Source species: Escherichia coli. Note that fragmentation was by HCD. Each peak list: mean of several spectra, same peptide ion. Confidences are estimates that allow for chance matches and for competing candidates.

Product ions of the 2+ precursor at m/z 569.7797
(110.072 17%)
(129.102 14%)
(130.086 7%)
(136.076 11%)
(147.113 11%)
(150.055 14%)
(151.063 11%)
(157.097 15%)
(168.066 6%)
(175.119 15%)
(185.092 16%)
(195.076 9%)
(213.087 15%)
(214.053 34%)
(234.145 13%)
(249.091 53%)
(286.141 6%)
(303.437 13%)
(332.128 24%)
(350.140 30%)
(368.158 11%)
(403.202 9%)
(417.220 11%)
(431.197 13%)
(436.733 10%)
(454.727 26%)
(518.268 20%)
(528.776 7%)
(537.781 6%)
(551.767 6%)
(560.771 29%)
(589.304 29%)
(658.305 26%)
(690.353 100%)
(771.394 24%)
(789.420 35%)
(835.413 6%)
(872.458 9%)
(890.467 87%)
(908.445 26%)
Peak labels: 175.12: y1, 185.09: b2-CH4SO, 249.09: b2, 286.14: b3-CH4SO, 332.13: b3-H2O, 350.14: b3, 417.22: y4, 431.20: b4-H2O, 436.73: y9-H2O++, 518.27: y5, 537.78: p-CH4SO++, 560.77: p-H2O++, 589.30: y6, 690.35: y7, 789.42: y8, 872.46: y9-H2O, 890.47: y9
Call: TM(+15.99)TVTATGNAR
Confidence: 0.99
Modifications: oxidation on M2
Explained intensity: 60%
Cleavages seen: 7 of 10
Residues whose order the peaks leave open: T1-M2, G8-A10